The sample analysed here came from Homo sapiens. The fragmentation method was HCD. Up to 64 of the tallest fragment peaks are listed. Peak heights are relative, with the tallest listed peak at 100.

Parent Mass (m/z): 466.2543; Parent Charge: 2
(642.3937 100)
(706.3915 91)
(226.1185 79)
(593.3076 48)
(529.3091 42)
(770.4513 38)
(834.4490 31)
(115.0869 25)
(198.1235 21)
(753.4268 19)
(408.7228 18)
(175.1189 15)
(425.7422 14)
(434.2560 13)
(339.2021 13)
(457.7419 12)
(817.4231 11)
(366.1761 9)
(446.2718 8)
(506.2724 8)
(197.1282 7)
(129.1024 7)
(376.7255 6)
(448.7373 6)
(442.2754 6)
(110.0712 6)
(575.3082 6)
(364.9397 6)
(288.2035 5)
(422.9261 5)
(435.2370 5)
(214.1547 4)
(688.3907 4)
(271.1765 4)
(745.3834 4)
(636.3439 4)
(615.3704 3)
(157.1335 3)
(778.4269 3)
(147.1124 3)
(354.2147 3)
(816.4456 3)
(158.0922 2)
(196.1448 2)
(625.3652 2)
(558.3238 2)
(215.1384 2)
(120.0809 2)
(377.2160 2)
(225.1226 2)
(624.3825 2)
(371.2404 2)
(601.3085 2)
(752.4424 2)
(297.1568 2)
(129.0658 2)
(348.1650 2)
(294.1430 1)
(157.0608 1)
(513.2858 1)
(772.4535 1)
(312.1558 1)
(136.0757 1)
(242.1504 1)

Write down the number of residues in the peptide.
It has 8 residues.

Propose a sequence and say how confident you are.
1) PQLSAM[Oxidation]IR - almost certain

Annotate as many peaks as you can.
158.09 = y1-17, 175.12 = y1, 198.12 = a2, 214.15 = internal QL-28, 226.12 = b2, 242.15 = internal QL, 271.18 = y2-17, 288.20 = y2, 297.16 = y5^2+, 339.20 = b3, 371.24 = y3-64, 408.72 = y7-18^2+, 434.26 = prec-64^2+, 435.24 = y3, 442.28 = y4-64, 457.74 = prec-17^2+, 506.27 = y4, 529.31 = y5-64, 593.31 = y5, 642.39 = y6-64, 706.39 = y6, 770.45 = y7-64, 816.45 = y7-18, 817.42 = y7-17, 834.45 = y7

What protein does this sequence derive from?
Testis-specific Y-encoded-like protein 6 (TSPYL6, Q8N831), residues 260 to 267 (not unique: other genes encoding it, 1).

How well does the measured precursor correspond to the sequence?
Calculated m/z: 466.2551; error: -1.8 ppm.

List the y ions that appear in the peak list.
y1, y2, y3, y4, y5, y6 and y7.